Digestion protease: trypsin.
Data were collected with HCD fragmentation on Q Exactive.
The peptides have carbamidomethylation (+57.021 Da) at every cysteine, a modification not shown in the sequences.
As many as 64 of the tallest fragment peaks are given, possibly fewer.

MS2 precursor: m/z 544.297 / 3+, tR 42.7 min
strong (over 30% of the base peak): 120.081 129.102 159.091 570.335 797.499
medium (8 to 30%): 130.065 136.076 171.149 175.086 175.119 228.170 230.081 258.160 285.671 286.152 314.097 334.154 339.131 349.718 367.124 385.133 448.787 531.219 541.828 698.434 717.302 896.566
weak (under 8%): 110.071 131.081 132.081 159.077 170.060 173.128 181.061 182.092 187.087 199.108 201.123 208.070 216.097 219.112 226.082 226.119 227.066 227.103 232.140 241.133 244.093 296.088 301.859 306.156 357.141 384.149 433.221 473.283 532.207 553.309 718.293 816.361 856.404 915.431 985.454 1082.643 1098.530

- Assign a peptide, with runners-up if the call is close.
  - QDSAFWVVKPQIGR | 99%

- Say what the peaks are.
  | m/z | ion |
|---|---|
| 570.335 | y5 |
| 159.091 | immonium W |
| 797.499 | y7 |
| 120.081 | immonium F |
| 698.434 | y6 |
| 258.160 | int(WV-28) |
| 896.566 | y8 |
| 349.718 | y6^2+ |
| 314.097 | b3-17 |
| 385.133 | b4-17 |
| 541.828 | y9^2+ |
| 175.119 | y1 |
| 717.302 | b6-18 |
| 285.671 | y5^2+ |
| 286.152 | int(WV) |
| 448.787 | y8^2+ |
| 228.170 | int(VK) |
| 334.154 | int(FW) |
| 531.219 | b5-18 |
| 532.207 | b5-17 |
| 816.361 | b7-18 |
| 226.119 | int(PQ) |
| 384.149 | b4-18 |
| 227.066 | b2-17 |
| 159.077 | int(SA) |
| 553.309 | y5-17 |
| 216.097 | a2 |
| 226.082 | b2-18 |
| 1082.643 | y9 |
| 433.221 | int(FWV) |
| 473.283 | y4 |
| 219.112 | int(AF) |
| 232.140 | y2 |
| 915.431 | b8-18 |
| 131.081 | int(SA-28) |
| 244.093 | b2 |

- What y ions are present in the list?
  y1, y2, y4, y5, y6, y7, y8 and y9.

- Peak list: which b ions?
  b2.